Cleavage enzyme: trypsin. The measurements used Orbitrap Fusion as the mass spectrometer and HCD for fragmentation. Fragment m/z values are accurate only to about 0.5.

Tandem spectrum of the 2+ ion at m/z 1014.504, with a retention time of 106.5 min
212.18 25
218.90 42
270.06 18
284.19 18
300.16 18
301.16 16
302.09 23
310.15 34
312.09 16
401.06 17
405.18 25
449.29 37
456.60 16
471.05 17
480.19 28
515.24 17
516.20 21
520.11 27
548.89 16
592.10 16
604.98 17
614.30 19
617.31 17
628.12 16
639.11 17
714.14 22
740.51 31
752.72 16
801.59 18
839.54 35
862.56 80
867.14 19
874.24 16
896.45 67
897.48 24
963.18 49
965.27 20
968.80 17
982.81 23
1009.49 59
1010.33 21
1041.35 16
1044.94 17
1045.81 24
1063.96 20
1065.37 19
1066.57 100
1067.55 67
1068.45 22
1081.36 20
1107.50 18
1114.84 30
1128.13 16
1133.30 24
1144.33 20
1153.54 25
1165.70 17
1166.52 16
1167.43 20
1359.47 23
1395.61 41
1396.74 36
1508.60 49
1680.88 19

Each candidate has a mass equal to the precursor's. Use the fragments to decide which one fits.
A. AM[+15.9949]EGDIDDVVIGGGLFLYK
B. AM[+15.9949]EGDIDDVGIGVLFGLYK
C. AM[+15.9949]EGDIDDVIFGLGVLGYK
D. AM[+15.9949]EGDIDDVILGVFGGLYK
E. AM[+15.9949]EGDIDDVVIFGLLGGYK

B, sequence AM[+15.9949]EGDIDDVGIGVLFGLYK. Tally of matched b and y ions: 10 for A, 14 for B, 10 for C, 10 for D and 9 for E.

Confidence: 99%
What each peak is: 310.15 y2 | 480.19 y4 | 740.51 y6 | 839.54 y7 | 896.45 y8 | 1009.49 y9 | 1066.57 y10 | 1165.70 y11 | 1395.61 y13 | 1508.60 y14 | 1680.88 y16 | 218.90 b2 | 520.11 b5 | 405.18 b4 or y3-18 | 897.48 y8 iso1 | 1010.33 y9 iso1 | 1067.55 y10 iso1 | 1396.74 y13 iso1